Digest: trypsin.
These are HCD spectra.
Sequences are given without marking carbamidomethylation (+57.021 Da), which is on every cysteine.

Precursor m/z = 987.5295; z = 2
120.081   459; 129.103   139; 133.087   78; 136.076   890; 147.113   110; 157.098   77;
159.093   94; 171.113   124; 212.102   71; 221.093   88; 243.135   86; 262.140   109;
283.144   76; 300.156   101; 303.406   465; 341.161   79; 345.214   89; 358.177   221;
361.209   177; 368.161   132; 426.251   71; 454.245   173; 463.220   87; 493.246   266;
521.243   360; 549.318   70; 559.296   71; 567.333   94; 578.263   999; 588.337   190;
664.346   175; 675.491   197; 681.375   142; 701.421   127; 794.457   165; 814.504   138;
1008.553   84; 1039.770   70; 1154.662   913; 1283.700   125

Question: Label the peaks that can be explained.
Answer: 147.113 -> y1, 262.140 -> y2, 361.209 -> y3, 588.337 -> y5, 701.421 -> y6, 814.504 -> y7, 1154.662 -> y10, 1283.700 -> y11, 358.177 -> b3, 521.243 -> b4, 578.263 -> b5, 129.103 -> y1-H2O, 493.246 -> a4, 171.113 -> internal-GL, 221.093 -> internal-YG, 243.135 -> internal-LE, 300.156 -> internal-GLE, 341.161 -> internal-PGW, 368.161 -> internal-FYG, 454.245 -> internal-PGWL, 463.220 -> internal-YGLE, 567.333 -> internal-PGWLI, 681.375 -> internal-PGWLIN, 120.081 -> F immonium, 136.076 -> Y immonium, 159.093 -> W immonium

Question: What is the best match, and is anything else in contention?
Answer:
1) [-17.0265]-QVFYGLEPGWLINIVDK	high

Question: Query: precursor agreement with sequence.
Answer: From the calculated m/z, 987.5222, an error of +7.4 ppm follows.